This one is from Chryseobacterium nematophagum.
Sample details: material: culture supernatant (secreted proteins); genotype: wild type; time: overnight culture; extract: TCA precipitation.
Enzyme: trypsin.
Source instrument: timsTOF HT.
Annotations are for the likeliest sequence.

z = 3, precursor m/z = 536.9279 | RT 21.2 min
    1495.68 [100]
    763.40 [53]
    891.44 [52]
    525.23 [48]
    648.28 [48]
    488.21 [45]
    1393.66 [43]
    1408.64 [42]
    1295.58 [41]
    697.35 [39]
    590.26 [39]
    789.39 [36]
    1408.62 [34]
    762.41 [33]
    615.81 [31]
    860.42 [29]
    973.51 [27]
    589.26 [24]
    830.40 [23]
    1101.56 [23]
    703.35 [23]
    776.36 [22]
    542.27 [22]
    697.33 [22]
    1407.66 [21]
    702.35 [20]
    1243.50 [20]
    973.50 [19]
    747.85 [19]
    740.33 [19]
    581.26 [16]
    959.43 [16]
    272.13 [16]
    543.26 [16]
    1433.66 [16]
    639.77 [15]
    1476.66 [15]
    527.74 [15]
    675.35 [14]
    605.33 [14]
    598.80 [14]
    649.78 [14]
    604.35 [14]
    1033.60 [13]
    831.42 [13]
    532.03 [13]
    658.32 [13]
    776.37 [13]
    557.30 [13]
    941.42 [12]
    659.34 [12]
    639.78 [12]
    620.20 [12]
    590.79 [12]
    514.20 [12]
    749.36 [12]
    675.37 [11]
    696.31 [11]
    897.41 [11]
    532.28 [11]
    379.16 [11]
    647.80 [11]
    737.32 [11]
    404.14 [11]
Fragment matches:
y5: 604.35
y6 +A: 675.37
y7 +S: 762.41
y11(2+): 647.80
y12 +L: 1407.66
y13(2+) +S: 747.85
y13-H2O: 1476.66
Call: ISLNC[Carbamidomethyl]EESASNKQK picked at isotope +1 - possible, 60%; else ISLN[Deamidated]C[Carbamidomethyl]EESASNKQK - unlikely, 10%; else ISLNC[Carbamidomethyl]EESASNKQ[Deamidated]K - unlikely, 10%